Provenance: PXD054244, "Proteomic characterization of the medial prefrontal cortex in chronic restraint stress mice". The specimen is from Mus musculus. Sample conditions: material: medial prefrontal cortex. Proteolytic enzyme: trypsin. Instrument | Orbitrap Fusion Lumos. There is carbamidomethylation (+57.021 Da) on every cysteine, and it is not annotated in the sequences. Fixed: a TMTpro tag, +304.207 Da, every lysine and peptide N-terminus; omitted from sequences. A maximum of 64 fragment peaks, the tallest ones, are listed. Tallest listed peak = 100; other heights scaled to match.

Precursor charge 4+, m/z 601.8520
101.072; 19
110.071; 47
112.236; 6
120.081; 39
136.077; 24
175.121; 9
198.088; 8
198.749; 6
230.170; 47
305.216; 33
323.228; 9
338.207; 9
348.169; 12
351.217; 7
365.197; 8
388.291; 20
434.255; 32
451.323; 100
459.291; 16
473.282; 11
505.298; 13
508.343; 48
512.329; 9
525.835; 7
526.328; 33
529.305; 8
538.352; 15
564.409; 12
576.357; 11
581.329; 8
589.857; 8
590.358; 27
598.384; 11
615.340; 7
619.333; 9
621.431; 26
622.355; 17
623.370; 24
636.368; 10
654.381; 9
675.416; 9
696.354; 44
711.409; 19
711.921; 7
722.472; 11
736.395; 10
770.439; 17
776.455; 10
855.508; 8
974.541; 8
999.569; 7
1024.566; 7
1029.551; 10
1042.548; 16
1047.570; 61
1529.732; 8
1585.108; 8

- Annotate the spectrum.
  y1 at 451.323; y2 at 564.409; y3 at 621.431; y4 at 722.472; b1 at 434.255; b2 at 505.298; b4^2 at 526.328; b5^2 at 590.358; b6^2 at 654.381; b7^2 at 711.409; internal-NKQ at 675.416; imm. Q at 101.072; imm. F at 120.081; tag ion at 305.216

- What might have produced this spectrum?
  {"EANKQQNFNTGIK": "99%"}

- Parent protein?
  Spectrin alpha chain, non-erythrocytic 1 (Sptan1, P16546), residues 1656 to 1668.